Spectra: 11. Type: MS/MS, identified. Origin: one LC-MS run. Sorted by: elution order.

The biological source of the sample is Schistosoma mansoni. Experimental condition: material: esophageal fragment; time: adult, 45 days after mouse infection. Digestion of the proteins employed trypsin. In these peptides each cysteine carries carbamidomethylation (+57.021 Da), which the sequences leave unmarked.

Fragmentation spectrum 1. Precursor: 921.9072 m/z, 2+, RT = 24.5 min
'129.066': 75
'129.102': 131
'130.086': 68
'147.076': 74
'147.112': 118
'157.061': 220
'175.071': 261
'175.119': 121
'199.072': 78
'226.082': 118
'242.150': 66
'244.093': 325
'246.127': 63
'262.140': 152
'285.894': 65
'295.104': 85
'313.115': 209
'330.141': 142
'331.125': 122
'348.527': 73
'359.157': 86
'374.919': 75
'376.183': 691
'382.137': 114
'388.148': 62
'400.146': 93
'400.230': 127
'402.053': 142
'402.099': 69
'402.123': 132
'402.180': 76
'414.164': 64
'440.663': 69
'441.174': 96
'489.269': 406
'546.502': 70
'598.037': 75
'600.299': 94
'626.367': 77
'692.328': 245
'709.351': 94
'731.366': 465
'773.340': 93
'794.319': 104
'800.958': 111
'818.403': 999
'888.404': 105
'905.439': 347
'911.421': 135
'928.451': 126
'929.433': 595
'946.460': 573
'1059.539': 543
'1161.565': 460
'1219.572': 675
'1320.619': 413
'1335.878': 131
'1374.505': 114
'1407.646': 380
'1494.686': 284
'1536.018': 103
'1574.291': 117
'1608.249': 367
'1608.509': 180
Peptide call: SSSSSSTCIQSNQINDK
Match confidence: 99%
Also possible: none found
Formula: C70H119N23O33S
Intensity explained: 62%
Bond coverage: 13 of 16
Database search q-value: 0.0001
Fragment ions: 129.102 (y(1)-H2O), 130.086 (y(1)-NH3), 147.076 (a(2)), 147.112 (y(1)), 157.061 (b(2)-H2O), 175.071 (b(2)), 242.150 (IQ internal), 244.093 (b(3)-H2O), 262.140 (y(2)), 330.141 (QSN internal), 331.125 (b(4)-H2O), 359.157 (y(3)-NH3), 376.183 (y(3)), 402.180 (CIQ internal), 489.269 (y(4)), 600.299 (y(5)-NH3), 731.366 (y(6)), 818.403 (y(7)), 928.451 (y(8)-H2O), 929.433 (y(8)-NH3), 946.460 (y(8)), 1059.539 (y(9)), 1219.572 (y(10)), 1320.619 (y(11)), 1407.646 (y(12)), 1494.686 (y(13))

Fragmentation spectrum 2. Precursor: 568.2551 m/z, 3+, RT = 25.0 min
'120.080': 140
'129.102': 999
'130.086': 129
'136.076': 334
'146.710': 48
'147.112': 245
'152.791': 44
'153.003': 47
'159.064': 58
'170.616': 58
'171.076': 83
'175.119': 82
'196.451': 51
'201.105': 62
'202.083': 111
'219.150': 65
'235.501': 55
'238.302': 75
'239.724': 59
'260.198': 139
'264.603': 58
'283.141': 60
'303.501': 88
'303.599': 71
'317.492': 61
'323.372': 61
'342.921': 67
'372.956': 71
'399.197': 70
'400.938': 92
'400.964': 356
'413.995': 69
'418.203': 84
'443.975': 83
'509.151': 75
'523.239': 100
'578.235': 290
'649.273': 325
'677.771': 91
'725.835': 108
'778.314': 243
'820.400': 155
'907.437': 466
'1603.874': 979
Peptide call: KGGKFDYEEACNER
Match confidence: 90%
Also possible: none found
Formula: C71H107N21O26S
Intensity explained: 28%
Bond coverage: 5 of 13
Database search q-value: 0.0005
Fragment ions: 120.080 (F immonium), 136.076 (Y immonium), 175.119 (y(1)), 418.203 (y(3)), 578.235 (y(4)), 649.273 (y(5)), 778.314 (y(6)), 907.437 (b(8)-H2O)

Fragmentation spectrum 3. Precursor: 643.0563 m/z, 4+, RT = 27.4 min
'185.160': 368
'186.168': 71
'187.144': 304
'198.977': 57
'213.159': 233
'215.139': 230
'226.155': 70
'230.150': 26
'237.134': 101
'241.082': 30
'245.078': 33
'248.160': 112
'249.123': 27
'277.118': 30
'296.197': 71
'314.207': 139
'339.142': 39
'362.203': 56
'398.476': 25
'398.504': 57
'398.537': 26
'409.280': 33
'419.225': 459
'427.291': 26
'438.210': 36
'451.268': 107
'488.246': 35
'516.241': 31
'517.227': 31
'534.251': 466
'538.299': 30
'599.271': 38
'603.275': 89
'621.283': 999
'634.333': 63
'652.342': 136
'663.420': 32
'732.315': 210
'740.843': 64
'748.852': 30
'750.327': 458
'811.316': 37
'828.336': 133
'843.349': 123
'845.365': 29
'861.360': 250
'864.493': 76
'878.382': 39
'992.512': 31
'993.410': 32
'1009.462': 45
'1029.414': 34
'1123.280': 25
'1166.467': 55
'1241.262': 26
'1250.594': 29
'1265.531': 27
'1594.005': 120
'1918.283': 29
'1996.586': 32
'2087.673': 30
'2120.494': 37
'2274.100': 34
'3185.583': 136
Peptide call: VITIVHSNPKDEENDQESDGNTK
Match confidence: 99%
Also possible: none found
Formula: C105H169N31O44
Intensity explained: 70%
Bond coverage: 13 of 22
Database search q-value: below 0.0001
Fragment ions: 187.144 (IT-CO internal), 213.159 (b(2)), 215.139 (IT internal), 226.155 (PK internal), 230.150 (y(2)-H2O), 237.134 (VH internal), 245.078 (DE internal), 248.160 (y(2)), 296.197 (b(3)-H2O), 314.207 (b(3)), 339.142 (HSN internal), 362.203 (y(3)), 409.280 (b(4)-H2O), 419.225 (y(4)), 427.291 (b(4)), 438.210 (VHSN internal), 451.268 (TIVH internal), 516.241 (y(5)-H2O), 517.227 (y(5)-NH3), 534.251 (y(5)), 599.271 (PKDEE internal), 603.275 (y(6)-H2O), 621.283 (y(6)), 663.420 (b(6)), 732.315 (y(7)-H2O), 750.327 (y(7)), 861.360 (y(8)-NH3), 864.493 (b(8)), 878.382 (y(8)), 993.410 (y(9))

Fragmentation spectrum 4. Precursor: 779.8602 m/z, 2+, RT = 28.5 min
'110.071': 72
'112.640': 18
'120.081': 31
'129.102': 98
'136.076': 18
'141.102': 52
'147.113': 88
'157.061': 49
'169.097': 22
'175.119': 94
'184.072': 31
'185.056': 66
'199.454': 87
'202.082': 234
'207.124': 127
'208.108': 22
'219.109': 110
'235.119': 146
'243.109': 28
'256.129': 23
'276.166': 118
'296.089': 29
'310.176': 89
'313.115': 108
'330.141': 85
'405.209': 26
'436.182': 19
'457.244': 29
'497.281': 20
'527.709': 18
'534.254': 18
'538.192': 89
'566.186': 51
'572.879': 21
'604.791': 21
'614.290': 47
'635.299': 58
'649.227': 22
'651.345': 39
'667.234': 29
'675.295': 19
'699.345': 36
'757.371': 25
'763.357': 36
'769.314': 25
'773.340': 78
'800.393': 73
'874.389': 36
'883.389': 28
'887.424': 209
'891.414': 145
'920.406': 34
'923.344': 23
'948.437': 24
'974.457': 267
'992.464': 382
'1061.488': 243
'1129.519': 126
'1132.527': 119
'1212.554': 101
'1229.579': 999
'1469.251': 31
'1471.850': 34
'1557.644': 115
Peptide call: SNQPASSSTNQFYK
Match confidence: 99%
Also possible: none found
Formula: C66H99N19O25
Intensity explained: 55%
Bond coverage: 11 of 13
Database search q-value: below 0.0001
Fragment ions: 120.081 (F immonium), 129.102 (y(1)-H2O), 136.076 (Y immonium), 141.102 (PA-CO internal), 147.113 (y(1)), 169.097 (PA internal), 184.072 (b(2)-H2O), 185.056 (b(2)-NH3), 202.082 (b(2)), 243.109 (NQ internal), 256.129 (PAS internal), 310.176 (y(2)), 313.115 (b(3)-NH3), 330.141 (b(3)), 457.244 (y(3)), 699.345 (y(5)), 800.393 (y(6)), 887.424 (y(7)), 974.457 (y(8)), 1061.488 (y(9)), 1132.527 (y(10)), 1212.554 (y(11)-NH3), 1229.579 (y(11))

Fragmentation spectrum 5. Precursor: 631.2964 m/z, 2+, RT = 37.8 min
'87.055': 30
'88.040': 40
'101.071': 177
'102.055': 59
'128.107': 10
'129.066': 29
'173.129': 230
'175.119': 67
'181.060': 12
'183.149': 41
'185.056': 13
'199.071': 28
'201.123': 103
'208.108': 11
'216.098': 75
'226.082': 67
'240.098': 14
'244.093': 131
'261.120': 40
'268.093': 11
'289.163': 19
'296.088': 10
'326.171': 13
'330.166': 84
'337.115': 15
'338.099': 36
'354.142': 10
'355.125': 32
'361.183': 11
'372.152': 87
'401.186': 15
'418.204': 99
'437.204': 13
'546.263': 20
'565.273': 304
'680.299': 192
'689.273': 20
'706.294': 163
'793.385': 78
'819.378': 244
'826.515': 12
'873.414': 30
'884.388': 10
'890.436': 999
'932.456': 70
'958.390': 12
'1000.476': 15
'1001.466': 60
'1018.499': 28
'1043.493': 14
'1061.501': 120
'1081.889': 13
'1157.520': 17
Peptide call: NEQPIDFGGER
Match confidence: 99%
Also possible: none found
Formula: C53H80N16O20
Intensity explained: 65%
Bond coverage: 8 of 10
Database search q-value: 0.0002
Fragment ions: 87.055 (a(1)), 88.040 (D immonium), 101.071 (Q immonium), 102.055 (E immonium), 175.119 (y(1)), 216.098 (a(2)), 226.082 (b(2)-H2O), 244.093 (b(2)), 326.171 (PID internal), 354.142 (b(3)-H2O), 355.125 (b(3)-NH3), 361.183 (y(3)), 372.152 (b(3)), 418.204 (y(4)), 437.204 (y(8)-NH3 2+), 565.273 (y(5)), 680.299 (y(6)), 793.385 (y(7)), 873.414 (y(8)-NH3), 890.436 (y(8)), 1000.476 (y(9)-H2O), 1001.466 (y(9)-NH3), 1018.499 (y(9))
Likely interfering peptide: SIEIICQENR [z=2] - 201.123 (b(2)), 289.163 (y(2)), 330.166 (b(3)), 546.263 (y(4)), 706.294 (y(5)), 819.378 (y(6)), 932.456 (y(7)), 1061.501 (y(8))

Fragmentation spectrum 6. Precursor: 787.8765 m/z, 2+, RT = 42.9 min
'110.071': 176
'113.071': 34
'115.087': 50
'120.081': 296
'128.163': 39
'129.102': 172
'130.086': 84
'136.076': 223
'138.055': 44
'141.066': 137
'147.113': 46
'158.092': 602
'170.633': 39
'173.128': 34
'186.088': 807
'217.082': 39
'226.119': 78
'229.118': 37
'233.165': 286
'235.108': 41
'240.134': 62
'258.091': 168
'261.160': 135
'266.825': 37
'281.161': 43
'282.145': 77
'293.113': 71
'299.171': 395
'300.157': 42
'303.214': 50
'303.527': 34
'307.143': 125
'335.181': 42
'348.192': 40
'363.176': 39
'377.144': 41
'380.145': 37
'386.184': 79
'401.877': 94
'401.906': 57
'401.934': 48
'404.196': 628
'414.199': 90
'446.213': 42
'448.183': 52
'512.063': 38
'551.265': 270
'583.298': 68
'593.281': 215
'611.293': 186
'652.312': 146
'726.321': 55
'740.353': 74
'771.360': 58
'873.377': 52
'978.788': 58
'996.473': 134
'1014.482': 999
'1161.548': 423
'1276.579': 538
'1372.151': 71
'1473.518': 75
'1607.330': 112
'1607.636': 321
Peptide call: NAIDFPQHTFPCK
Match confidence: 99%
Also possible: none found
Formula: C71H103N19O20S
Intensity explained: 70%
Bond coverage: 9 of 12
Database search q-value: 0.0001
Fragment ions: 110.071 (H immonium), 120.081 (F immonium), 129.102 (y(1)-H2O), 130.086 (y(1)-NH3), 147.113 (y(1)), 158.092 (a(2)), 186.088 (b(2)), 226.119 (PQ internal), 229.118 (ID internal), 258.091 (PC internal), 281.161 (b(3)-H2O), 282.145 (b(3)-NH3), 299.171 (b(3)), 300.157 (AID internal), 307.143 (y(2)), 363.176 (PQH internal), 386.184 (y(6)-H2O 2+), 404.196 (y(3)), 414.199 (b(4)), 551.265 (y(4)), 611.293 (PQHTF internal), 652.312 (y(5)), 771.360 (y(6)-H2O), 996.473 (y(8)-H2O), 1014.482 (y(8)), 1161.548 (y(9)), 1276.579 (y(10))

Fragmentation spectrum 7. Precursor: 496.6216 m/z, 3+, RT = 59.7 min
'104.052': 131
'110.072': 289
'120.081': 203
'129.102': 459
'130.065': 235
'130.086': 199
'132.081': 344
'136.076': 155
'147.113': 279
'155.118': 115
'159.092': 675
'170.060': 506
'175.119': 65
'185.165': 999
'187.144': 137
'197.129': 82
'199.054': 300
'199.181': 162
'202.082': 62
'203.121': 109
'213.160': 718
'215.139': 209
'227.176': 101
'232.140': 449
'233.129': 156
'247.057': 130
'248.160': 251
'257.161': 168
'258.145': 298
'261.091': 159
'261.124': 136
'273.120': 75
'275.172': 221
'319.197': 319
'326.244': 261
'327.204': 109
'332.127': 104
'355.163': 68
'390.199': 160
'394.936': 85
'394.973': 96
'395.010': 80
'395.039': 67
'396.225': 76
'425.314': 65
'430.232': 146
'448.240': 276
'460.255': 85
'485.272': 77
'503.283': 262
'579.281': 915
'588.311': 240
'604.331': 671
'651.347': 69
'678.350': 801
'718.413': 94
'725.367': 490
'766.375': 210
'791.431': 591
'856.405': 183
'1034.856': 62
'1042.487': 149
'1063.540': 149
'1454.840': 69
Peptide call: VILVNSALVMEATK
Match confidence: 99%
Also possible: none found
Formula: C66H118N16O20S
Intensity explained: 44%
Bond coverage: 10 of 13
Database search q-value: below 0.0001
Fragment ions: 104.052 (M immonium), 129.102 (y(1)-H2O), 130.086 (y(1)-NH3), 147.113 (y(1)), 185.165 (a(2)), 213.160 (b(2)), 248.160 (y(2)), 273.120 (NSA internal), 319.197 (y(3)), 326.244 (b(3)), 327.204 (LVN internal), 332.127 (MEA internal), 396.225 (y(7) 2+), 425.314 (b(4)), 430.232 (y(4)-H2O), 448.240 (y(4)), 579.281 (y(5)), 678.350 (y(6)), 791.431 (y(7)), 1063.540 (y(10))
Likely interfering peptide: WPYWMHQLDGR [z=3] - 175.119 (y(1)), 232.140 (y(2)), 460.255 (y(4)), 588.311 (y(5)), 725.367 (y(6)), 856.405 (y(7)), 1042.487 (y(8))

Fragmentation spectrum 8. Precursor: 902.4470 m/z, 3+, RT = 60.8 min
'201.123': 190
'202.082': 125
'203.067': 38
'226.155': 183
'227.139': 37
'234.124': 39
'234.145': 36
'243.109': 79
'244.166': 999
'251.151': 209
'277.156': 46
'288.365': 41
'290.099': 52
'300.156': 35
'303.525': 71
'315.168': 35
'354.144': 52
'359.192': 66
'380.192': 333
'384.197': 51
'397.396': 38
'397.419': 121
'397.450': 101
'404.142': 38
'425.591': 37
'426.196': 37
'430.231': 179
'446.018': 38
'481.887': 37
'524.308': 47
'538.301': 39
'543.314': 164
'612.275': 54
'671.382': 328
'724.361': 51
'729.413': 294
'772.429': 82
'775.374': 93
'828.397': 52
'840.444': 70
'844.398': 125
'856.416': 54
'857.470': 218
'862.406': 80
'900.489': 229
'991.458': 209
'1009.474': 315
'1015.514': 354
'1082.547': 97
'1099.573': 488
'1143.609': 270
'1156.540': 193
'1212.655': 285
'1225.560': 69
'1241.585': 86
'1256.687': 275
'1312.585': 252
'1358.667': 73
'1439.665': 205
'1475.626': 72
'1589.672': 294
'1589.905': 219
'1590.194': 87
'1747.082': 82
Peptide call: IHEPSPGGSFFSSYLNQQSVIADPK
Match confidence: 99%
Also possible: none found
Formula: C122H181N31O39
Intensity explained: 57%
Bond coverage: 14 of 24
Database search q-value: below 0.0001
Fragment ions: 202.082 (GGS internal), 226.155 (y(2)-H2O), 227.139 (y(2)-NH3), 243.109 (NQ internal), 244.166 (y(2)), 251.151 (b(2)), 277.156 (YL internal), 300.156 (IAD internal), 315.168 (QSV internal), 359.192 (y(3)), 380.192 (b(3)), 430.231 (y(4)), 543.314 (y(5)), 729.413 (y(7)), 775.374 (b(8)), 840.444 (y(8)-NH3), 844.398 (b(9)-H2O), 857.470 (y(8)), 862.406 (b(9)), 991.458 (b(10)-H2O), 1009.474 (b(10)), 1082.547 (y(10)-NH3), 1099.573 (y(10)), 1156.540 (b(11)), 1212.655 (y(11)), 1225.560 (b(12)-H2O), 1312.585 (b(13)-H2O)

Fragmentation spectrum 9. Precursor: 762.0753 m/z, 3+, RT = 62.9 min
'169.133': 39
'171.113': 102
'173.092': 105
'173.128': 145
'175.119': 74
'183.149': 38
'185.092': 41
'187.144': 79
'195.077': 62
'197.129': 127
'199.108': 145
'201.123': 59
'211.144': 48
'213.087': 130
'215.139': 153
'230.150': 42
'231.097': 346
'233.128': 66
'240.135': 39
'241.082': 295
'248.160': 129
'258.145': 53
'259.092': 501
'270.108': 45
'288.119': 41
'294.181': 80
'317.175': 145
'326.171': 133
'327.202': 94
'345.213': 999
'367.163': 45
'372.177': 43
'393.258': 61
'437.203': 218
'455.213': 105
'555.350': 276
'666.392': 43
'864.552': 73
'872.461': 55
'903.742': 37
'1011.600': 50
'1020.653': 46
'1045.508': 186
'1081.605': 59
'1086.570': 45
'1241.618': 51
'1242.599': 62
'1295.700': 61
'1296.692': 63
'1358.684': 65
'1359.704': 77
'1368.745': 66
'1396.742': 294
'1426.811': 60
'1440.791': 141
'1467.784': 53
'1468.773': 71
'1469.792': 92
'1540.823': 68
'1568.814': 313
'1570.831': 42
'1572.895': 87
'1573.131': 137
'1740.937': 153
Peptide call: EEITATDVFEERPVLPLPTK
Match confidence: 90%
Also possible: none found
Formula: C103H166N24O34
Intensity explained: 53%
Bond coverage: 8 of 19
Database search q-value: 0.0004
Fragment ions: 169.133 (PV-CO internal), 171.113 (PT-CO internal), 173.092 (TA internal), 183.149 (LP-CO internal), 187.144 (IT-CO internal), 197.129 (PV internal), 199.108 (PT internal), 211.144 (LP internal), 215.139 (IT internal), 230.150 (y(2)-H2O), 231.097 (a(2)), 241.082 (b(2)-H2O), 248.160 (y(2)), 259.092 (b(2)), 270.108 (ATD-H2O internal), 288.119 (ATD internal), 327.202 (y(3)-H2O), 345.213 (y(3)), 372.177 (b(3)), 455.213 (b(4)-H2O), 555.350 (y(5)), 864.552 (y(8)), 1020.653 (y(9)), 1740.937 (y(15))

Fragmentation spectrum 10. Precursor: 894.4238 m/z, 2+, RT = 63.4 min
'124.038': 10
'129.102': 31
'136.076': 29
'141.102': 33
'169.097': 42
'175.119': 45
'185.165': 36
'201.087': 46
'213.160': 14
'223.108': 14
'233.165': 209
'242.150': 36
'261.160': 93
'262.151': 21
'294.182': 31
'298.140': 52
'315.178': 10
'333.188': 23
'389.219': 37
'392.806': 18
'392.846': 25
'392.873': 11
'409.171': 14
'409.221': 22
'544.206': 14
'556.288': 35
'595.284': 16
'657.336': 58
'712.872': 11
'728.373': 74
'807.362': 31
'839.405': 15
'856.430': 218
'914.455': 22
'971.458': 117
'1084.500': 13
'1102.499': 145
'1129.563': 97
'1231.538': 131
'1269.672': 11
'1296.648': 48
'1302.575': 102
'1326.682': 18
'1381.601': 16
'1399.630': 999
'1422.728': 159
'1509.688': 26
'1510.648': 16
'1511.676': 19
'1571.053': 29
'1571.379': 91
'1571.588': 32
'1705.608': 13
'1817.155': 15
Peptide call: FLQPAEMDQATFFSR
Match confidence: 99%
Also possible: none found
Formula: C81H118N20O24S
Intensity explained: 73%
Bond coverage: 13 of 14
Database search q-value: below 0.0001
Fragment ions: 141.102 (PA-CO internal), 169.097 (PA internal), 175.119 (y(1)), 201.087 (AE internal), 233.165 (a(2)), 242.150 (LQ internal), 261.160 (b(2)), 262.151 (y(2)), 298.140 (PAE internal), 389.219 (b(3)), 409.221 (y(3)), 544.206 (PAEMD internal), 556.288 (y(4)), 657.336 (y(5)), 728.373 (y(6)), 839.405 (y(7)-NH3), 856.430 (y(7)), 971.458 (y(8)), 1102.499 (y(9)), 1231.538 (y(10)), 1302.575 (y(11)), 1399.630 (y(12))

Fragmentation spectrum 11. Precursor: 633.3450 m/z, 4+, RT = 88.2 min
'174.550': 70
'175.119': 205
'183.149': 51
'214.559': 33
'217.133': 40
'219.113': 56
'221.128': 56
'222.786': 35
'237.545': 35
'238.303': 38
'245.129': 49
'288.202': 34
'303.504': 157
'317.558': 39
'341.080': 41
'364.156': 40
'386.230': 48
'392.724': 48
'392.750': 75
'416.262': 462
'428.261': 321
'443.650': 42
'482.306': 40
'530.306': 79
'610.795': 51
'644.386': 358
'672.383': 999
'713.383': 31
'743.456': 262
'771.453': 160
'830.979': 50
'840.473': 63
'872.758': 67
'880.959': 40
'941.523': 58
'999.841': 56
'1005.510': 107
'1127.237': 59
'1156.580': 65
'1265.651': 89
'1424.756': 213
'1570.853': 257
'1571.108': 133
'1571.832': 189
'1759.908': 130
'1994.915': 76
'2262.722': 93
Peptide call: GRTIPFVSTFAAFLTRSFDQIR
Match confidence: 90%
Also possible: none found
Formula: C117H180N32O31
Intensity explained: 66%
Bond coverage: 8 of 21
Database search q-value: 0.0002
Fragment ions: 175.119 (y(1)), 217.133 (PF-CO internal), 219.113 (FA internal), 245.129 (PF internal), 288.202 (y(2)), 386.230 (b(7) 2+), 416.262 (y(3)), 428.261 (b(4)), 644.386 (a(6)), 672.383 (b(6)), 743.456 (a(7)), 771.453 (b(7)), 840.473 (b(8)-H2O), 941.523 (b(9)-H2O), 1005.510 (y(8)-NH3), 1424.756 (y(12)), 1571.832 (y(13)), 1759.908 (y(15))